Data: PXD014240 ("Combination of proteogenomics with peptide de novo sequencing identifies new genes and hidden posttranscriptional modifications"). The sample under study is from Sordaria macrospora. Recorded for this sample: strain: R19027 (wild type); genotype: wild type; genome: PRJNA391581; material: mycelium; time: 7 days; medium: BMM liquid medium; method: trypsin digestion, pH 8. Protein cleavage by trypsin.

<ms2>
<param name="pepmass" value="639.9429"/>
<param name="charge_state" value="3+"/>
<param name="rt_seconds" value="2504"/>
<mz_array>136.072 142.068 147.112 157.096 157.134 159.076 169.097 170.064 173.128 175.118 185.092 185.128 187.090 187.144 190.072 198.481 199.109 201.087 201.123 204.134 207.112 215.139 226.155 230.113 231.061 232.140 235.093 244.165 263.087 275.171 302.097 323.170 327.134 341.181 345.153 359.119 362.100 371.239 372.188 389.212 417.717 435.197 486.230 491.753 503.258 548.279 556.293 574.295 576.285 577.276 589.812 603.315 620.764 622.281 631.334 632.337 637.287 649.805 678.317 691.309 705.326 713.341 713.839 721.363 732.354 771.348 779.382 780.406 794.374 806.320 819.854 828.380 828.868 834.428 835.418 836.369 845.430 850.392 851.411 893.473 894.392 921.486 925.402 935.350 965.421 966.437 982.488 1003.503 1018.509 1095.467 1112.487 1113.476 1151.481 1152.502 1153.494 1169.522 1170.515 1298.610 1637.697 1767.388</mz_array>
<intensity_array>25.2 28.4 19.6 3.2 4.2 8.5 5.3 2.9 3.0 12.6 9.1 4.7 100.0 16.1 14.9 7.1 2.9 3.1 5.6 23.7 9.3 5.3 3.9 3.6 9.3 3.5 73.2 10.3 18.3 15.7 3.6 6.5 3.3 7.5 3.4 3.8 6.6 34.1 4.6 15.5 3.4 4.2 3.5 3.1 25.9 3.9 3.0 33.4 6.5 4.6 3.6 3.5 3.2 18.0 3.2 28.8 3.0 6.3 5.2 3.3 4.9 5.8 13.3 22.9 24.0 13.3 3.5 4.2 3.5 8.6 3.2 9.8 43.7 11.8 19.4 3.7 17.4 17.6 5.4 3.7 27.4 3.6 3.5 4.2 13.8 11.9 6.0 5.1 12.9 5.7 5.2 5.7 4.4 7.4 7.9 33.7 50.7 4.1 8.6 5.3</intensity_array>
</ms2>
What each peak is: 147.112 -> y1, 204.134 -> y2, 235.093 -> a2, 263.087 -> b2, 275.171 -> y3, 302.097 -> DDA internal, 359.119 -> DDAG internal, 362.100 -> MDD internal, 372.188 -> y4-NH3, 389.212 -> y4, 486.230 -> y5-NH3, 503.258 -> y5, 574.295 -> y6, 713.341 -> y14^2, 721.363 -> y7, 806.320 -> b8, 819.854 -> y16-NH3^2, 965.421 -> y9, 1095.467 -> y10-NH3, 1112.487 -> y10, 1152.502 -> y11-NH3, 1169.522 -> y11
Candidates:
* MMDDAGKGFDEFANNAGK: 0.99
Modified residues: none
Calculated mass: 1916.8033 Da
Explained intensity: 30%
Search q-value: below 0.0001
From protein: Uncharacterized protein (SMACR_01113, A0A8S8ZP34)
Taxon: Sordaria macrospora
Measured neutral mass: 1916.807 Da
Order not fixed by the main ion series: A5-K7, D10-E11